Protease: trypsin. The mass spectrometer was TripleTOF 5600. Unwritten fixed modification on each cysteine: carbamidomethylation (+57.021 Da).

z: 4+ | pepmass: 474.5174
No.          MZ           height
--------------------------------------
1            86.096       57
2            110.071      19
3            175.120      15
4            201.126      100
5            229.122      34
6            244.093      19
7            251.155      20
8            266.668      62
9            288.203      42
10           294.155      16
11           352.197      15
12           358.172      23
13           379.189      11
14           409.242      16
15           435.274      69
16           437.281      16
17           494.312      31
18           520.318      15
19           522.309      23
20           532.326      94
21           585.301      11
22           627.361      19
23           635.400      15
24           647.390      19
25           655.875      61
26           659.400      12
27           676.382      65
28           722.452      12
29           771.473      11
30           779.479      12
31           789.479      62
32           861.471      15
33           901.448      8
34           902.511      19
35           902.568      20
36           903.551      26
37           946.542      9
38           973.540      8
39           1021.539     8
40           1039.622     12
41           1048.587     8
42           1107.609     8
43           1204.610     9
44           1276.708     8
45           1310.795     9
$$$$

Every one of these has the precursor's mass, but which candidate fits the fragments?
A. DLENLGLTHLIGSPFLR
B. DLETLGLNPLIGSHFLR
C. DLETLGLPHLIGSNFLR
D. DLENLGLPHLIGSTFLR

A

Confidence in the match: 0.99
Peaks accounted for: 175.120 = y1; 288.203 = y2; 435.274 = y3; 532.326 = y4; 266.668 = y4^2+; 676.382 = y6; 789.479 = y7; 902.568 = y8; 1039.622 = y9; 520.318 = y9^2+; 627.361 = y11^2+; 655.875 = y12^2+; 229.122 = b2; 585.301 = b5; 1276.708 = b12; 201.126 = a2; 244.093 = internal EN; 86.096 = immonium L/I; 110.071 = immonium H